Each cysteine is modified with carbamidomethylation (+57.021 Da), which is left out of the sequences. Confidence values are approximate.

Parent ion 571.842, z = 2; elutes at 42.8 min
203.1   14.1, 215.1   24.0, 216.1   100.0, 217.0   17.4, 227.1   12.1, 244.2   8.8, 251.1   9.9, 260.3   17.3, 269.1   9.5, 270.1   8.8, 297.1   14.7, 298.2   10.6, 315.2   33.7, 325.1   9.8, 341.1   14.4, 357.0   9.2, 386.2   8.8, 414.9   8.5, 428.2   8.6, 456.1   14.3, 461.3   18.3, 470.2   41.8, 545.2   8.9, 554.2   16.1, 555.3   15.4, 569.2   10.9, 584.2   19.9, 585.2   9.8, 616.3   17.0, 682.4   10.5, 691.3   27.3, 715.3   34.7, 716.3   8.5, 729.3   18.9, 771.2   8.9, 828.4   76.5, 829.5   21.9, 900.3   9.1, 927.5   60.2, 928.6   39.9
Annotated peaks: y2 260.3, y5 545.2, y6 616.3, y7 729.3, y8 828.4, y8(2+) 414.9, y9 927.5, b3 216.1, b4 315.2, y4-H2O 470.2, b4-H2O 297.1, a5 386.2, y8 13C 829.5, y9 13C 928.6
Ranking: {"AGSVVIAGDILK": "confident"}
Mods: none
Theoretical neutral mass: 1141.6707 Da
Bonds covered: 6 of 11
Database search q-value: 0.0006
Source protein: Glycerol-3-phosphate acyltransferase (plsY, Q45064)
Measured neutral mass: 1141.669 Da
Stretches of unproven order: A1-S3, G8-I10, L11-K12

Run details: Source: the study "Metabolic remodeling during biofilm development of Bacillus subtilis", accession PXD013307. The sample material stems from Bacillus subtilis subsp. subtilis NCIB 3610 = ATCC 6051 = DSM 10. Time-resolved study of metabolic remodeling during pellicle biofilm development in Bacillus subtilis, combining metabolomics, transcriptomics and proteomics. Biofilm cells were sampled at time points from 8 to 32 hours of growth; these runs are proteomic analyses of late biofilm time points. Sample conditions: strain: NCIB 3610; material: pellicle biofilm cells; time: 28 h. The sample was digested using trypsin. Peptide fragmentation: HCD. Expect fragment mass errors of up to 0.5 m/z.